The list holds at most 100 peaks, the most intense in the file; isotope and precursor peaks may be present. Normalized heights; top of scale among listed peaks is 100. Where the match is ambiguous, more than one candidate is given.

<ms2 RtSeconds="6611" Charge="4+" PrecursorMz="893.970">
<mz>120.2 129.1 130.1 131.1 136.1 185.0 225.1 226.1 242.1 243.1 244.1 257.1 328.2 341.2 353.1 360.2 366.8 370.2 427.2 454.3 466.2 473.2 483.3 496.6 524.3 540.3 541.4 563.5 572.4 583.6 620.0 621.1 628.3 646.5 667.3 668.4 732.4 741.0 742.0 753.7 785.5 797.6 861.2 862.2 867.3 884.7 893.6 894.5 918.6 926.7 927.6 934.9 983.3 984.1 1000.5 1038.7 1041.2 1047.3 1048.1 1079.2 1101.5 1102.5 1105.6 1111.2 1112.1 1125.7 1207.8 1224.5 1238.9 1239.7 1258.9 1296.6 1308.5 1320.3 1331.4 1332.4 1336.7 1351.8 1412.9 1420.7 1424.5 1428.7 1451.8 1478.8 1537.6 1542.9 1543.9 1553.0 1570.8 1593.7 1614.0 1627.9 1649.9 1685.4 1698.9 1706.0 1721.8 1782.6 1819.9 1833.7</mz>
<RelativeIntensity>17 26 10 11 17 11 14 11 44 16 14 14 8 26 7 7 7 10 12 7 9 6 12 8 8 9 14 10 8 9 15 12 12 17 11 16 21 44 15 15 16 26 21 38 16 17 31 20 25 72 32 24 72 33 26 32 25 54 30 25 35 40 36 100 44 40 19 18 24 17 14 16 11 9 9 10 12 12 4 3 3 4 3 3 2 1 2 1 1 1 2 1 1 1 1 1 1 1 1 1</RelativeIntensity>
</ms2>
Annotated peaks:
129.1	y1-18
225.1	b2-17
242.1	b2
341.2	b3
454.3	b4
466.2	y4
563.5	b10(2+)
620.0	b11(2+)
797.6	y15(2+)
861.2	b15(2+)
862.2	y16(2+)
926.7	y17(2+)
983.3	y18(2+)
1047.3	y19(2+)
1111.2	y20(2+)
1125.7	b10
1207.8	y11
1224.5	y22(2+)
1238.9	b11
1239.7	b11 13C
1331.4	y24(2+)
1336.7	y12
1351.8	b12
1593.7	y15
Leading candidate: IQVLTDKIDVLLQQIEELGSEGKVEEAQGMMK picked at isotope +1 85%
Formula: C154H263N39O53S2
Monoisotopic mass: 3570.8525 Da
Share of listed intensity explained: 40%
Cleavages seen: 15 of 31
Protein match: Luc7-like protein 3 (Luc7l3, Q5SUF2)
Species: Mus musculus
Residues the ladder does not order: I1-Q2, T5-I8, D9-V10, L18-S20, G22-Q28, G29-K32

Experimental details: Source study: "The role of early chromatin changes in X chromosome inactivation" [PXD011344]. The sample under study is from Mus musculus. Nuclear extracts, anti-FLAG M2 magnetic bead IP, on-bead trypsin/LysC digestion, C18 StageTip desalting; nano-LC on 50 cm C18 column, 100 min gradient, Orbitrap Fusion with HCD fragmentation and ion trap MS2; label-free quantification. Sample details: strain: TX1072 female embryonic stem cell line or derived clone; material: embryonic stem cell nuclear extract; extract: anti-FLAG immunoprecipitation, on-bead digest. Protease used: trypsin. Spectra were recorded on Orbitrap Fusion using HCD fragmentation. MS2 resolution: low (0.5 m/z tolerance).